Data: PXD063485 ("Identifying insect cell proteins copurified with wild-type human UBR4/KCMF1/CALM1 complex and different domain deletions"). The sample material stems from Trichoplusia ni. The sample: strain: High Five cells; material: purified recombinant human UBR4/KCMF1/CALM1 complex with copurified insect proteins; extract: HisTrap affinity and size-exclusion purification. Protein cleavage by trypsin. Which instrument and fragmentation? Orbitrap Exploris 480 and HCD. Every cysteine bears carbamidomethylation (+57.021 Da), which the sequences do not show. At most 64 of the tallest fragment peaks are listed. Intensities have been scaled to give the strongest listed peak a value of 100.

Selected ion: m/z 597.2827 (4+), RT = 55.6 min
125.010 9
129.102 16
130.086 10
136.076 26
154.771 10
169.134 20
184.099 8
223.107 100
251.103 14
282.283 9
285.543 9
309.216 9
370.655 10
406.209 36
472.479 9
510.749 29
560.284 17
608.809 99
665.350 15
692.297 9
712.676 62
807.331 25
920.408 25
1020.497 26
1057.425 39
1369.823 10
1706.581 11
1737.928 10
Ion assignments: {"y_9": 1020.50, "y_9^2+": 510.75, "y_10^2+": 560.28, "y_11^2+": 608.81, "y_11^3+": 406.21, "y_12^2+": 665.35, "y_19^3+": 712.68, "b_2": 251.10, "b_9": 1057.43, "y_1-H2O": 129.10, "y_1-NH3": 130.09, "a_2": 223.11, "imm. Y": 136.08}
Candidate peptides:
1. SYSGREFDDLPVSEQRAACAK | fairly confident, 90%
Mods: only the fixed ones
Elemental formula: C100H156N30O36S
Theoretical neutral mass: 2385.1019 Da
Order not fixed by the main ion series: S1-Y2, S3-D9, S13-K21